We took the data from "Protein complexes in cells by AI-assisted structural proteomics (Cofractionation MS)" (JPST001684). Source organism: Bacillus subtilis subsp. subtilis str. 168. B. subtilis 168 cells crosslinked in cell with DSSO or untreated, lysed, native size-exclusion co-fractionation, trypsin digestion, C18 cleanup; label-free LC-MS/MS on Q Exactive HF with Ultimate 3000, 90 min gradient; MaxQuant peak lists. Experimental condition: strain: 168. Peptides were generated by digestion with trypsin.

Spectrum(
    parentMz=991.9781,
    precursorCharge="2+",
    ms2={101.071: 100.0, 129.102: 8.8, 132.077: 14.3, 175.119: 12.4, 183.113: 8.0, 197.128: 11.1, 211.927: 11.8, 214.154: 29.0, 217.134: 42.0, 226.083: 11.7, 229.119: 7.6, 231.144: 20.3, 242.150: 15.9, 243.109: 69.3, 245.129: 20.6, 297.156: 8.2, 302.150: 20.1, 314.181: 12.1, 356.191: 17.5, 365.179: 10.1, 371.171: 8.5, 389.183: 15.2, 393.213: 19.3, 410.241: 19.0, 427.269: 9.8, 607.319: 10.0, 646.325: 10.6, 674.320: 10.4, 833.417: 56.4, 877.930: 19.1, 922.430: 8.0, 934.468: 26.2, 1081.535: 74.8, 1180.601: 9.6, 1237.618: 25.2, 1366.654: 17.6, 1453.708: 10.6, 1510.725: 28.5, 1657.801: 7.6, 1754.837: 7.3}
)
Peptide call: not identified
Observed mass: 1981.942 Da